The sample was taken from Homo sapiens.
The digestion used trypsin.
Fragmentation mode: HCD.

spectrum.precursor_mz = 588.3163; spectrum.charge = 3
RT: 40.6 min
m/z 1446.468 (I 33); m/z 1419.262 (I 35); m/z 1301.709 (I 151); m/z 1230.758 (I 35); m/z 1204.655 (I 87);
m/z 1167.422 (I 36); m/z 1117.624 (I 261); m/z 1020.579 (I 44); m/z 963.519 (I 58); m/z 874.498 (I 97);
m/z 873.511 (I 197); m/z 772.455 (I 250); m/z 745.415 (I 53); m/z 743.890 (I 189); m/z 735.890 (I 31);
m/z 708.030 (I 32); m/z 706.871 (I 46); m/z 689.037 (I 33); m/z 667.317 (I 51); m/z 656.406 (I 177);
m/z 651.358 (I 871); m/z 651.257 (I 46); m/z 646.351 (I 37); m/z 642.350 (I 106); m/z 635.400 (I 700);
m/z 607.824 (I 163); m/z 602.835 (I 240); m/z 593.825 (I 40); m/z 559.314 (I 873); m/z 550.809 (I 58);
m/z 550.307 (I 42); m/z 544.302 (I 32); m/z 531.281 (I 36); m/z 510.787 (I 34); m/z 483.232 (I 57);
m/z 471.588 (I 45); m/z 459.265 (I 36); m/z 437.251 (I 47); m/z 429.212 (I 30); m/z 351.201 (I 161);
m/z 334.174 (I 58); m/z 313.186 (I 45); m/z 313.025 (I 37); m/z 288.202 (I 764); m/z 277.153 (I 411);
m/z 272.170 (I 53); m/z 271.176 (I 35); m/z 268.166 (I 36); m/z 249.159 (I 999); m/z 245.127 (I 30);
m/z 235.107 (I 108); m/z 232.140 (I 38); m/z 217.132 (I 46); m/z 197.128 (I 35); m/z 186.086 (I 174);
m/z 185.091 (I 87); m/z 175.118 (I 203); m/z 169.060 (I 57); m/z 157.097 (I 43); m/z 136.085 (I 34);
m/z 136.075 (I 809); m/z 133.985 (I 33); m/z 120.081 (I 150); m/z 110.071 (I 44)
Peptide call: YLGQPSPFTHPHLLR [firm, 99%]
Calculated mass: 1761.9315 Da | Precursor mass error: -2.5 ppm | Explained intensity: 83% | Protein's organism: Homo sapiens | Neutral mass: 1761.927 Da
Identified fragments: 249.159 -> a2 | 559.314 -> y9²⁺ | 651.358 -> y11²⁺ | 136.075 -> immonium Y | 288.202 -> y2 | 635.400 -> y5 | 277.153 -> b2 | 1117.624 -> y9 | 772.455 -> y6 | 602.835 -> y10²⁺ | 175.118 -> y1 | 873.511 -> y7 | 743.890 -> y13²⁺ | 186.086 -> GQ internal | 1301.709 -> y11 | 120.081 -> immonium F | 642.350 -> y11-H2O²⁺ | 1204.655 -> y10 | 185.091 -> PS internal | 334.174 -> b3 | 483.232 -> PFTH internal | 667.317 -> PSPFTH internal | 437.251 -> y7²⁺ | 217.132 -> PF-CO internal | 706.871 -> y12-NH3²⁺ | 110.071 -> immonium H | 1020.579 -> y8 | 157.097 -> PS-CO internal | 550.307 -> y9-H2O²⁺ | 593.825 -> y10-H2O²⁺ | 271.176 -> y2-NH3 | 510.787 -> y8²⁺ | 429.212 -> PSPF internal | 245.127 -> PF internal